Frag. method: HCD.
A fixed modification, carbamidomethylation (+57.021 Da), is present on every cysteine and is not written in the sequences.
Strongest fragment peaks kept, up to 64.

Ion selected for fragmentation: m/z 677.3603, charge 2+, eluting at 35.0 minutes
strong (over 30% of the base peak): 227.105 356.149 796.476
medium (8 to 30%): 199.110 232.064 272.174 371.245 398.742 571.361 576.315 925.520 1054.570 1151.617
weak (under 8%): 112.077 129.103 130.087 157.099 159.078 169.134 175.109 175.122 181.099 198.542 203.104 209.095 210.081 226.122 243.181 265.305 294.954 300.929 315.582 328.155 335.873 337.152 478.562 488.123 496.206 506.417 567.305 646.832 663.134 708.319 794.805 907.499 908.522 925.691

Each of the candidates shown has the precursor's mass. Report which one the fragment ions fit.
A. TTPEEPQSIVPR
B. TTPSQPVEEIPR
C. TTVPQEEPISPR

Answer: A
For the b and y ions, the match counts are 11 for A, 6 for B and 5 for C.

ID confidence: confident, 99%
Interpreted peaks: y1 (175.122); y2 (272.174); y3 (371.245); y5 (571.361); y7 (796.476); y7^2 (398.742); y8 (925.520); y9 (1054.570); y10 (1151.617); y10^2 (576.315); b2 (203.104); y8-H2O (907.499); y10-H2O^2 (567.305); a2 (175.109); internal TP-H2O (181.099); internal TP (199.110); internal PE-H2O (209.095); internal PQ (226.122); internal PE (227.105); internal TPE (328.155); internal PEE (356.149)